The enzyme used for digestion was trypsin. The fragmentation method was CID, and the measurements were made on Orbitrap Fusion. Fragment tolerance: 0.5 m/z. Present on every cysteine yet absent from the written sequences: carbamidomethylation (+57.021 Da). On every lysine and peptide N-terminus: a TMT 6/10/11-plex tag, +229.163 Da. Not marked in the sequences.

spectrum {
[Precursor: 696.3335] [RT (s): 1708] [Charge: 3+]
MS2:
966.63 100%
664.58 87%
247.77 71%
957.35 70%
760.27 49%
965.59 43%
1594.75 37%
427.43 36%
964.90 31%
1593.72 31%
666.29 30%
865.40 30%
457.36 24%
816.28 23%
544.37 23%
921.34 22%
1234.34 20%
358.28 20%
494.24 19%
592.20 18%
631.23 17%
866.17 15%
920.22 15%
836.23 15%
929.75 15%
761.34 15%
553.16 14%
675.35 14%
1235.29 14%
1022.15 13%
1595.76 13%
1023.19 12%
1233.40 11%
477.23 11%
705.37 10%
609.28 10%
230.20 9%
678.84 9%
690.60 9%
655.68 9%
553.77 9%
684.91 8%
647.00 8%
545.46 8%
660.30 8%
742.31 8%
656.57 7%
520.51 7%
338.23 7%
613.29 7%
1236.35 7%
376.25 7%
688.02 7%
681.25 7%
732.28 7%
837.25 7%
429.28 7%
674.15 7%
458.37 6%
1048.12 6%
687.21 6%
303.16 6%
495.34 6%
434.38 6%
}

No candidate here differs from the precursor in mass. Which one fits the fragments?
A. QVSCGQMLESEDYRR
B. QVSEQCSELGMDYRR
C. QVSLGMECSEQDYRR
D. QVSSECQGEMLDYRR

Option D, QVSSECQGEMLDYRR. The b and y ion matches total 12 for A, 12 for B, 13 for C and 18 for D.

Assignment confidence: almost certain
Labelled peaks: 247.77 y3++, 358.28 b1, 427.43 y6++, 429.28 a2, 457.36 b2, 458.37 b2 isotope, 477.23 y3-NH3, 494.24 y3, 495.34 y3 isotope, 520.51 y8++, 544.37 b3 or b8-H2O++, 553.16 b8++, 592.20 y4-NH3, 609.28 y4, 613.29 b4-H2O, 631.23 b4, 664.58 y10++, 674.15 b10-H2O++, 690.60 precursor-H2O+++, 705.37 y5-NH3, 732.28 a5, 742.31 b5-H2O, 760.27 b5, 761.34 b5 isotope, 816.28 y13++, 836.23 y6-NH3, 837.25 y6-NH3 isotope, 865.40 y14++, 920.22 b6, 957.35 b14++, 1234.34 b9, 1235.29 b9 isotope, 1593.72 b12, 1594.75 b12 isotope